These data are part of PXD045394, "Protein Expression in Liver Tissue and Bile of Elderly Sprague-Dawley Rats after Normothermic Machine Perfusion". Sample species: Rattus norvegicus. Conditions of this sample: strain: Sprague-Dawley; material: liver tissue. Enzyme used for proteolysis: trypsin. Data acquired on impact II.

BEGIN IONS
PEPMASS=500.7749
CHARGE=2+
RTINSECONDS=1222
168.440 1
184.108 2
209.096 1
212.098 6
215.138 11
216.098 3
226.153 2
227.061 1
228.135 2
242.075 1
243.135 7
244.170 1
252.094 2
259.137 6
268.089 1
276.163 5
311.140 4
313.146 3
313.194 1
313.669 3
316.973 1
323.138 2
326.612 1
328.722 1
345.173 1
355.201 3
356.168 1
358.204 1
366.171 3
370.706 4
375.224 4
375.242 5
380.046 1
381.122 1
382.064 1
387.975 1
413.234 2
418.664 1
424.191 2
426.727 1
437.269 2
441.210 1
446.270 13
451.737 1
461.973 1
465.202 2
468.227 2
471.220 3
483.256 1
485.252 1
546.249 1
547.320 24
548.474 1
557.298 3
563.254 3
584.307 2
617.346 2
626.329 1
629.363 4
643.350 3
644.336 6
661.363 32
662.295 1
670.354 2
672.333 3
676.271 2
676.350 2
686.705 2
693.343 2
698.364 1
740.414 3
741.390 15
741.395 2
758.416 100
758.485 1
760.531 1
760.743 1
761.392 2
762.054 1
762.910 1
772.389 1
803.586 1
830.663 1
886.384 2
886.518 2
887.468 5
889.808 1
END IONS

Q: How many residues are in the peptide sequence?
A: A total of 9 residues.

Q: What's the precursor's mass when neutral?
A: The expression (m/z − 1.00728) × 2 evaluates to 999.535 Da.

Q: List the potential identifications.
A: IEPNTAVTR (confidence 99%)

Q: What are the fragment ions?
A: y2 276.163 | y3 375.242 | y4 446.270 | y5 547.320 | y6 661.363 | y7 758.416 | y8 887.468 | b2 243.135 | y2-NH3 259.137 | y3-NH3 358.204 | y6-H2O 643.350 | y6-NH3 644.336 | y7-H2O 740.414 | y7-NH3 741.390 | y7-H2O++ 370.706 | a2 215.138 | internal NT 216.098 | internal PNTAV 483.256 | internal PNTAVT 584.307

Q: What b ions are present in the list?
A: b2.